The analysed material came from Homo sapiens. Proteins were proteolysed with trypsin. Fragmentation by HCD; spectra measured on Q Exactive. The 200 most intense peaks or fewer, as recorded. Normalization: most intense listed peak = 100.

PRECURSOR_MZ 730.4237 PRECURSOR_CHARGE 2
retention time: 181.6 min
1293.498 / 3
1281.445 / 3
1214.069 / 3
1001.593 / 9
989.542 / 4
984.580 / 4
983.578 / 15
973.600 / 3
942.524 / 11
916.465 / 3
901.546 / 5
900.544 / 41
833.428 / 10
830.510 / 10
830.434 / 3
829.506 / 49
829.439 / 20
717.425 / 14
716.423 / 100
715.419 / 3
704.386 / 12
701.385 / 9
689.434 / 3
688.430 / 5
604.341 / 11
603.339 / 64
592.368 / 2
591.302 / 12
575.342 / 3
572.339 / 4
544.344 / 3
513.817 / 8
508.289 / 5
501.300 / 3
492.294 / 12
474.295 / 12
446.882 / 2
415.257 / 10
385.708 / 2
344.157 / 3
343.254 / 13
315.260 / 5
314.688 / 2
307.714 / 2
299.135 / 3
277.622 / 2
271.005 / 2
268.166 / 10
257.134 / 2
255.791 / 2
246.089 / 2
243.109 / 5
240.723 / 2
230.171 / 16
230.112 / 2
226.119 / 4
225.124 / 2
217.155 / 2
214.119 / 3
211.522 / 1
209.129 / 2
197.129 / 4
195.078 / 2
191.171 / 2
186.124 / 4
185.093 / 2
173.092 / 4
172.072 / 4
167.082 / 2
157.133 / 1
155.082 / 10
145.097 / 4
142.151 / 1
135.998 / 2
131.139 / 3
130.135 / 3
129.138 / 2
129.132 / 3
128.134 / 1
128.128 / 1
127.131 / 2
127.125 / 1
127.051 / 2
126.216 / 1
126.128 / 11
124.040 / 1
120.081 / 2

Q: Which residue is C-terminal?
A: Valine, V.

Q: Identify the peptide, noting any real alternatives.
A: (+229.16)-IMEILATAGNVV
ID confidence: 0.99
Close rivals: none in contention

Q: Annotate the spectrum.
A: 126.128 tag reporter, 127.125 tag reporter, 127.131 tag reporter, 128.128 tag reporter, 128.134 tag reporter, 129.132 tag reporter, 129.138 tag reporter, 130.135 tag reporter, 131.139 tag reporter, 145.097 internal AT-28, 155.082 internal AT-18, 172.072 internal GN, 173.092 internal AT, 186.124 internal NV-28, 214.119 internal NV, 217.155 y2, 230.112 internal TAG, 230.171 tag ion, 243.109 internal AGN, 315.260 a1, 343.254 b1, 344.157 internal TAGN, 474.295 b2, 575.342 a3, 603.339 b3, 604.341 b3 isotope, 688.430 a4, 689.434 a4 isotope, 716.423 b4, 717.425 b4 isotope, 829.506 b5, 830.510 b5 isotope, 900.544 b6, 901.546 b6 isotope, 973.600 a7, 983.578 b7-18, 984.580 b7-18 isotope, 1001.593 b7

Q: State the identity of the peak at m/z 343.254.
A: m/z 343.254 corresponds to b1, i.e. the first residue (I), charge 1+.

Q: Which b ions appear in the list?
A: b1, b2, b3, b4, b5, b6 and b7.

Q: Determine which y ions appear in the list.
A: y2.